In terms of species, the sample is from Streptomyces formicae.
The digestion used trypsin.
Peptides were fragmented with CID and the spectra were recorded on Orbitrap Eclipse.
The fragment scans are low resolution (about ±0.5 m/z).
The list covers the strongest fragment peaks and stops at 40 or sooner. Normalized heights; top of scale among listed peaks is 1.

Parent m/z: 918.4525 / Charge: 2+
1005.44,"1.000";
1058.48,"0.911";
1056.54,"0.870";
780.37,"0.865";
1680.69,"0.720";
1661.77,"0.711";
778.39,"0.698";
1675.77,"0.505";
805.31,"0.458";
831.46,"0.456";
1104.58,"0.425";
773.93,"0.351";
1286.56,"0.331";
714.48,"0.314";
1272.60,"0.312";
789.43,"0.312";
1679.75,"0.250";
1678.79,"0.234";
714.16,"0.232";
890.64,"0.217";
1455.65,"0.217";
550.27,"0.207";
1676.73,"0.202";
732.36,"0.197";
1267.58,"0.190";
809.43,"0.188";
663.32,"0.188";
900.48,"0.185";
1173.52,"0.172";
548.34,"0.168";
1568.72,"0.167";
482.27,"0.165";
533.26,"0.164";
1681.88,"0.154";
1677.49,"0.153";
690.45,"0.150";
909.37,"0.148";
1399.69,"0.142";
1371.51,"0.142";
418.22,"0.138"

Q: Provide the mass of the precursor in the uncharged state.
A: The expression (m/z − 1.00728) × 2 evaluates to 1834.890 Da.

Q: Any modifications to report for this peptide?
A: Yes, report a TMTpro tag on the N-terminus and carbamidomethylation on C1.

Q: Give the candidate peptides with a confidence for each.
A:
1) (tmtpro)-C(cam)VVDYDTELFDR, probability 90%

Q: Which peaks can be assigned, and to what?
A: 550.27: y4, 780.37: y6, 1058.48: y8, 1173.52: y9, 1272.60: y10, 1371.51: y11, 663.32: b3, 778.39: b4, 1056.54: b6, 1286.56: b8, 1399.69: b9, 1661.77: b11, 533.26: y4-17, 909.37: parent-18^2